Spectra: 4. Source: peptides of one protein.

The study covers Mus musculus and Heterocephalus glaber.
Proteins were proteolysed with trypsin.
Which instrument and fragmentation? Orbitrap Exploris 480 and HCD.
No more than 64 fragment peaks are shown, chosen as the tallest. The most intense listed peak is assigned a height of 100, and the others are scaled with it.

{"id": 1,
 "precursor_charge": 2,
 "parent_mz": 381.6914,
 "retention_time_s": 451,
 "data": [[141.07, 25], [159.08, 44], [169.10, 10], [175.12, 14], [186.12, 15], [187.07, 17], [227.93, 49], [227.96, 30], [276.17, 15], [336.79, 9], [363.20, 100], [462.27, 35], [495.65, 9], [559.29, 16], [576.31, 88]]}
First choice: GENVSTR (0.99)
Fragment ions:
- a2+, 159.08
- y1+, 175.12
- b2+, 187.07
- y2+, 276.17
- y3+, 363.20
- y4+, 462.27
- y5-NH3+, 559.29
- y5+, 576.31

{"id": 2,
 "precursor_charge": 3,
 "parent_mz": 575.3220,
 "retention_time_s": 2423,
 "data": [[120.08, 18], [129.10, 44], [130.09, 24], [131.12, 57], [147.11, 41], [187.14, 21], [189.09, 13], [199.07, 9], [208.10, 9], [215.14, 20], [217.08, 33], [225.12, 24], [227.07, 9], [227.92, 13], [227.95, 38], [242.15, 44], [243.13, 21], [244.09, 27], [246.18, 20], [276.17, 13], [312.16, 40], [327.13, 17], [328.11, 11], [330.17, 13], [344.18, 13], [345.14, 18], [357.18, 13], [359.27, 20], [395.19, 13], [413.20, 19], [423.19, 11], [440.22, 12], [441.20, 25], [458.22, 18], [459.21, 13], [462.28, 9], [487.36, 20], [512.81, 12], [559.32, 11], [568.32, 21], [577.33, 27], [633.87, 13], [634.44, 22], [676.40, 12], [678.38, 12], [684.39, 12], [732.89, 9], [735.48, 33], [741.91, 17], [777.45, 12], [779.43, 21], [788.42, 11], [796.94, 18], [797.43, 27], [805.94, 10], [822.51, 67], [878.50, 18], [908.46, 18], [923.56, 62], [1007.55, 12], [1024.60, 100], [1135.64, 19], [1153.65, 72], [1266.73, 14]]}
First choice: IQDTLETTSTFKLVK (0.99)
Fragment ions:
- imm(F), 120.08
- y1-H2O+, 129.10
- y1-NH3+, 130.09
- y1+, 147.11
- internal-TL-CO, 187.14
- internal-TS, 189.09
- internal-DT-H2O, 199.07
- internal-TL, 215.14
- internal-DT, 217.08
- b2-NH3+, 225.12
- b2+, 242.15
- internal-LE, 243.13
- internal-QD, 244.09
- y2+, 246.18
- internal-FK, 276.17
- internal-DTL-H2O, 312.16
- internal-QDT-H2O, 327.13
- internal-DTL, 330.17
- internal-TLE, 344.18
- internal-QDT, 345.14
- b3+, 357.18
- y3+, 359.27
- b4-H2O+, 440.22
- b4-NH3+, 441.20
- b4+, 458.22
- y8++, 462.28
- y4+, 487.36
- y9++, 512.81
- y10-H2O++, 568.32
- y10++, 577.33
- y11++, 633.87
- y12++, 684.39
- y13-H2O++, 732.89
- y6+, 735.48
- y13++, 741.91
- y14-H2O++, 796.94
- y14-NH3++, 797.43
- y14++, 805.94
- y7+, 822.51
- y8+, 923.56
- y9+, 1024.60
- y10-H2O+, 1135.64
- y10+, 1153.65
- y11+, 1266.73

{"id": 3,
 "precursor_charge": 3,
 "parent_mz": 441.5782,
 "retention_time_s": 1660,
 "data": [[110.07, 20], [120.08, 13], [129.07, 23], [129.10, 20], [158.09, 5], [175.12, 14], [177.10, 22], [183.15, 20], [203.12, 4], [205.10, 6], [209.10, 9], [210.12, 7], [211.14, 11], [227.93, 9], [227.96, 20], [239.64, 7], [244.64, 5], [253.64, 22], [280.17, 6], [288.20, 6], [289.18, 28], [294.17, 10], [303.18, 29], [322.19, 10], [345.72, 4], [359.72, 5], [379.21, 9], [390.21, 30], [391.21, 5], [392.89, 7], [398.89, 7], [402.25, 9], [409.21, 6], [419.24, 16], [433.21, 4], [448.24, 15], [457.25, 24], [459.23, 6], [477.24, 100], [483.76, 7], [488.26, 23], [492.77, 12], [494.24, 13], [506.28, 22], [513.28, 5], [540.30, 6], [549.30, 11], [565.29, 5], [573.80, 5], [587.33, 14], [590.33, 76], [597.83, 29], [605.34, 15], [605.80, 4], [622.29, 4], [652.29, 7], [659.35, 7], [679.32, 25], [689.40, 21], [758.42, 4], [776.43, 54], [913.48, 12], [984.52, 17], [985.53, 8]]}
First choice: GAPLAHSVLSSGAR (0.99)
Fragment ions:
- imm(H), 110.07
- b2+, 129.07
- y1-NH3+, 158.09
- y1+, 175.12
- internal-PL-CO, 183.15
- internal-AH, 209.10
- internal-PL, 211.14
- y3+, 303.18
- internal-LAH, 322.19
- y4+, 390.21
- y12+++, 398.89
- internal-PLAH, 419.24
- y9-H2O++, 448.24
- y9++, 457.25
- y5-H2O+, 459.23
- y5+, 477.24
- y10-H2O++, 483.76
- y10++, 492.77
- internal-PLAHS, 506.28
- y11-H2O++, 540.30
- y11++, 549.30
- y6+, 590.33
- y12++, 597.83
- internal-PLAHSV, 605.34
- y7+, 689.40
- y8-H2O+, 758.42
- y8+, 776.43
- y9+, 913.48
- y10+, 984.52

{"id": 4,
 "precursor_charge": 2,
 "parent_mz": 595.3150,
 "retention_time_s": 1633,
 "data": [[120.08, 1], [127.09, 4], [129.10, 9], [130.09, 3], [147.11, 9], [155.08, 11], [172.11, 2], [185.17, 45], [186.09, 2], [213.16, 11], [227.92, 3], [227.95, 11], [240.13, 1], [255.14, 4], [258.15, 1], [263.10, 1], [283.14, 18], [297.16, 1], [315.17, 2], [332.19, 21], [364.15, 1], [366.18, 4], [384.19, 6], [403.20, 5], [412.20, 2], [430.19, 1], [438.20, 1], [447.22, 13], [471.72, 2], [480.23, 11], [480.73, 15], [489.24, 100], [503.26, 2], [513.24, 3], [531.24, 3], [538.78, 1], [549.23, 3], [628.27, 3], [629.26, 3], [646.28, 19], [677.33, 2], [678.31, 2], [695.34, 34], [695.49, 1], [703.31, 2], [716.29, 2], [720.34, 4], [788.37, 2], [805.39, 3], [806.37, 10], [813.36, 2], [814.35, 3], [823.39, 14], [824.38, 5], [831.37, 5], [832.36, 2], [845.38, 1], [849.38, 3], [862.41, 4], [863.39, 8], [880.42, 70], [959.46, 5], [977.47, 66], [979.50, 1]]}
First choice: LVPGQTFDGQK (0.99)
Fragment ions:
- imm(F), 120.08
- internal-PG-CO, 127.09
- y1-H2O+, 129.10
- y1-NH3+, 130.09
- y1+, 147.11
- internal-PG, 155.08
- a2+, 185.17
- internal-GQ, 186.09
- b2+, 213.16
- y2-NH3+, 258.15
- internal-FD, 263.10
- internal-PGQ, 283.14
- y3-NH3+, 315.17
- y3+, 332.19
- internal-TFD, 364.15
- internal-PGQT, 384.19
- y7-H2O++, 403.20
- y7++, 412.20
- y4+, 447.22
- y9-H2O++, 480.23
- y9-NH3++, 480.73
- y9++, 489.24
- y10++, 538.78
- internal-PGQTFD, 646.28
- y6-H2O+, 677.33
- y6-NH3+, 678.31
- y6+, 695.34
- y7-H2O+, 805.39
- y7-NH3+, 806.37
- y7+, 823.39
- y8-H2O+, 862.41
- y8-NH3+, 863.39
- y8+, 880.42
- y9-H2O+, 959.46
- y9+, 977.47

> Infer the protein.
long-chain-fatty-acid--CoA ligase (Slc27a5, G5B3G7, Heterocephalus glaber).

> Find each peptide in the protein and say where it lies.
GAPLAHSVLSSGAR (210-223), GENVSTR (559-565), LVPGQTFDGQK (601-611), IQDTLETTSTFKLVK (631-645).

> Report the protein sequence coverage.
They account for 47 of the protein's 690 residues (7%).